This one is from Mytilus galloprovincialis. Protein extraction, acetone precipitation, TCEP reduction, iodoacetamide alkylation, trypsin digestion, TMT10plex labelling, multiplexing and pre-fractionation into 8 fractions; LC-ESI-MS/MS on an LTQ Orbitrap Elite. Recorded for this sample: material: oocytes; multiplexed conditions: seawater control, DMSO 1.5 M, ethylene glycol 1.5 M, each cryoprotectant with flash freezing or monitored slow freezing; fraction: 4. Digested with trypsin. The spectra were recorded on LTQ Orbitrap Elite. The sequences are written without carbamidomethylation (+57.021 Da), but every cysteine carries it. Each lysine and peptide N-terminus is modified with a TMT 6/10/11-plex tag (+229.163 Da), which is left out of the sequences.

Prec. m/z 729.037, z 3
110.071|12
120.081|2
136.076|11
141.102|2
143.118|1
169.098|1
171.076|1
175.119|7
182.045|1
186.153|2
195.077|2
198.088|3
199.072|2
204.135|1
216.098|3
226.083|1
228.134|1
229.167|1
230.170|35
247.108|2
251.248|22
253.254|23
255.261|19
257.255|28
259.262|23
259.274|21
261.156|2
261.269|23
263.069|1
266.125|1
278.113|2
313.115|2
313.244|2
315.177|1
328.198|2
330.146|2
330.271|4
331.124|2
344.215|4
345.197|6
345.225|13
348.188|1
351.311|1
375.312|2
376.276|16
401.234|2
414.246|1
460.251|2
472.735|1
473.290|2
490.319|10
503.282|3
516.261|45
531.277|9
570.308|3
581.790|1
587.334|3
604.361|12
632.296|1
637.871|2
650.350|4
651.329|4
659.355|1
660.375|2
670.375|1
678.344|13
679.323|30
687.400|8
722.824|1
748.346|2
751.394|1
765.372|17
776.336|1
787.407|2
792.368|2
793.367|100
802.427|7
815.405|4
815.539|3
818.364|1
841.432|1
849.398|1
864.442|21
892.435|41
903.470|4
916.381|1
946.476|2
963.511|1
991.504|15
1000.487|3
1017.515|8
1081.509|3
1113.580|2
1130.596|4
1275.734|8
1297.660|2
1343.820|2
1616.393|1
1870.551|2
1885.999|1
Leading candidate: NGDYNVVINTDM[+15.9949]NNK, probability 0.99
Modifications: oxidation on M12 | Chemical formula: C86[13C]8H151N23[15N]2O32S | Theoretical neutral mass: 2184.0887 Da | Intensity explained: 55% | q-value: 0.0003 | Species: Mytilus galloprovincialis | Order not shown by the fragments: N9-D11
Fragment matches: 376.276 y1 +K; 490.319 y2 +N; 604.361 y3 +N; 751.394 y4 +M[+15.9949]; 1081.509 y7 +NTD; 344.215 b1 +N; 401.234 b2 +G; 516.261 b3 +D; 679.323 b4 +Y; 793.367 b5 +N; 892.435 b6 +V; 991.504 b7 +V; 473.290 y2-NH3; 587.334 y3-NH3; 687.400 y4-CH4SO; 802.427 y5-CH4SO; 849.398 y5-NH3; 903.470 y6-CH4SO; 1017.515 y7-CH4SO; 1130.596 y8-CH4SO; 776.336 b5-NH3; 651.329 a4; 765.372 a5; 864.442 a6; 963.511 a7; 313.115 int(NTD-H2O); 331.124 int(NTD); 136.076 imm. Y; 230.170 cleaved tag